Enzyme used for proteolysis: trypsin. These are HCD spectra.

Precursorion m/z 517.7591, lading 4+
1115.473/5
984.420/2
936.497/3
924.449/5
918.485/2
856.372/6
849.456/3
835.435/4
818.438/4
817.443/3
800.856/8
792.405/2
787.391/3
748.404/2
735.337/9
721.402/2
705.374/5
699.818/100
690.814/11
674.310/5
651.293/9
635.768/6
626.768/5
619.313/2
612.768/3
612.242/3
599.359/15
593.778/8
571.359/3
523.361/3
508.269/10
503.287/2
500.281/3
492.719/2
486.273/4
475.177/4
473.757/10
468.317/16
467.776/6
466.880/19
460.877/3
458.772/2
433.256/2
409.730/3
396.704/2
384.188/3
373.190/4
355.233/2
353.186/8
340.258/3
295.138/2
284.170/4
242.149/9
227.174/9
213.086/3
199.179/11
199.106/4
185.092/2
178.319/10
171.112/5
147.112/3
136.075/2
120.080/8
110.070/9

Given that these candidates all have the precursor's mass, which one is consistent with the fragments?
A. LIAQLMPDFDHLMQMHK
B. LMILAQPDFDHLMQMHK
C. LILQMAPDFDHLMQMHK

Best fit: C
How many b and y ions does each candidate match? 10 for A, 9 for B and 15 for C.

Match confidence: firm, 99%
Assigned peaks:
110.070	immonium H
120.080	immonium F
147.112	y_1
185.092	int(PD-CO)
199.179	a_2
213.086	int(PD)
227.174	b_2
242.149	int(LQ)
284.170	y_2
340.258	b_3
355.233	int(ILQ)
373.190	int(LQM)
466.880	y_11+++
468.317	b_4
486.273	int(ILQM)
571.359	a_5
593.778	y_9++
599.359	b_5
612.242	int(PDFDH)
651.293	y_10++
674.310	y_5
690.814	y_11-H2O++
699.818	y_11++
735.337	y_12++
787.391	y_6
800.856	y_13++
856.372	y_14-NH3++
924.449	y_7